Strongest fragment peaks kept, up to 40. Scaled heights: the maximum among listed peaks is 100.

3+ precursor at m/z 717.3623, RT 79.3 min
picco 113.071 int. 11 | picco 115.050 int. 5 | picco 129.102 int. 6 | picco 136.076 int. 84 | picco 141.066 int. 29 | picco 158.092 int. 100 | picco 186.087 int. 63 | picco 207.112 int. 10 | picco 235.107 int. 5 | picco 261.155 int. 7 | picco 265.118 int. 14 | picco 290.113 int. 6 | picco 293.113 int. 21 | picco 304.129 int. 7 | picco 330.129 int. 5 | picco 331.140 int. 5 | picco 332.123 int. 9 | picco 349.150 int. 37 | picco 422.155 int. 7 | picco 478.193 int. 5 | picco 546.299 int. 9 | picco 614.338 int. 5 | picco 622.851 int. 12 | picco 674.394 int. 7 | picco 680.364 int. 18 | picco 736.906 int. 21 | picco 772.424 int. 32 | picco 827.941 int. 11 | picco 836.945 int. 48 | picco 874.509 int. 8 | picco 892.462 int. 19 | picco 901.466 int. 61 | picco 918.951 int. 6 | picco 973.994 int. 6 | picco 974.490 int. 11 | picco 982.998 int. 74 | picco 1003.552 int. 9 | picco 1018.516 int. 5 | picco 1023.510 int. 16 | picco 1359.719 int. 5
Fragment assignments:
261.155,y2 +NK
546.299,y4 +RE
674.394,y5 +K
874.509,y7 +TV
1003.552,y8 +E
622.851,y10^2+ +QL
1359.719,y11 +D
680.364,y11^2+
736.906,y12^2+ +L
772.424,y13^2+ +A
836.945,y14^2+ +E
901.466,y15^2+ +E
982.998,y16^2+ +Y
1018.516,y17^2+ +A
186.087,b2 +NA
349.150,b3 +Y
478.193,b4 +E
129.102,y1-18
614.338,y10-17^2+
827.941,y14-18^2+
892.462,y15-18^2+
973.994,y16-18^2+
974.490,y16-17^2+
331.140,b3-18
332.123,b3-17
158.092,a2
207.112,AY-28 internal
235.107,AY internal
265.118,YE-28 internal
293.113,YE internal
330.129,EEA internal
422.155,YEE internal
136.076,Imm-Y
Possible peptides:
1) NAYEEALDQLETVKRENK [99%]
Chemical formula: C91H148N26O34
Monoisotopic mass: 2149.0651 Da
Matched intensity: 90%
Taxon: Homo sapiens
Precursor neutral mass: 2149.065 Da

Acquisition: Sample origin: Homo sapiens. Enzymatic digestion was performed using trypsin. For these spectra the fragmentation method was HCD.